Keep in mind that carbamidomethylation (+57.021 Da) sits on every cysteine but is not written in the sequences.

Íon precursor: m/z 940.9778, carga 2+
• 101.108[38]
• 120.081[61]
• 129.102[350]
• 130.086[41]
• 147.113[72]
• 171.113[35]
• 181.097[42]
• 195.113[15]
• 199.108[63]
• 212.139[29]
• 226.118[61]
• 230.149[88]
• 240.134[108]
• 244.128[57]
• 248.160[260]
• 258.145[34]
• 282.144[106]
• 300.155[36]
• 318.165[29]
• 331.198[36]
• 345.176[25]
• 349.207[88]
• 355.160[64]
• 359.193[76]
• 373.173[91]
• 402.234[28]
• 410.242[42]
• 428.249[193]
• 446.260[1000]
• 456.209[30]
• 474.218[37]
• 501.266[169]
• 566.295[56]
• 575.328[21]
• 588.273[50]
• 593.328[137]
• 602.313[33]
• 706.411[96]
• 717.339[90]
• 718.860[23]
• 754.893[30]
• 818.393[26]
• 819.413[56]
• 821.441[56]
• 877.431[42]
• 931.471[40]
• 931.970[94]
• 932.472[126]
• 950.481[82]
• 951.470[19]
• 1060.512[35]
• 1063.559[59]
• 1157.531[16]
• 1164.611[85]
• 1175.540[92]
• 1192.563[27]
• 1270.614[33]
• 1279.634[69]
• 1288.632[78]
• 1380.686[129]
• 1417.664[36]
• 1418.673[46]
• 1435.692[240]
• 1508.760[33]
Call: KDEKTDTLEDLFPTTK
Assignment confidence: 99%
Chemical formula: C82H133N19O31 | Monoisotopic mass: 1879.9415 Da | Matched intensity: 92% | Source protein: X-ray repair cross-complementing protein 5 (XRCC5, P13010) | Protein's organism: Homo sapiens | Observed mass: 1879.941 Da | Order not fixed by the main ion series: K1-D2
Explained peaks: y1 147.113, y2 248.160, y3 349.207, y4 446.260, y5 593.328, y6 706.411, y7 821.441, y8 950.481, y9 1063.559, y10 1164.611, y11 1279.634, y12 1380.686, y13^2 754.893, y14^2 819.413, b2 244.128, b3 373.173, b4 501.266, b5 602.313, b6 717.339, b7 818.393, b8 931.471, b9 1060.512, b10 1175.540, b10^2 588.273, b11 1288.632, b12 1435.692, y1-H2O 129.102, y1-NH3 130.086, y2-H2O 230.149, y3-H2O 331.198, y4-H2O 428.249, b2-H2O 226.118, b3-H2O 355.160, b10-H2O 1157.531, b11-H2O 1270.614, b12-NH3 1418.673, a1 101.108, a3 345.176, precursor-H2O^2 931.970, precursor-NH3^2 932.472, int. PT-CO 171.113, int. PT-H2O 181.097, int. PT 199.108, int. EK-H2O 240.134, int. EK 258.145, int. PTT-H2O 282.144, int. PTT 300.155, int. EKT 359.193, int. DEKT 474.218, imm. F 120.081

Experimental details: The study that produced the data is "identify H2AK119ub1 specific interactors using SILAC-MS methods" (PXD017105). The biological material was derived from Homo sapiens. The sample: strain: HEK293T; material: nuclear extract pull-down; extract: mononucleosome pull-down, in-gel digest; bait: H2AK119ub1 mononucleosome and unmodified H2A mononucleosome mixed. Protease for the digest: trypsin. Spectra were acquired by HCD fragmentation; the instrument was Q Exactive.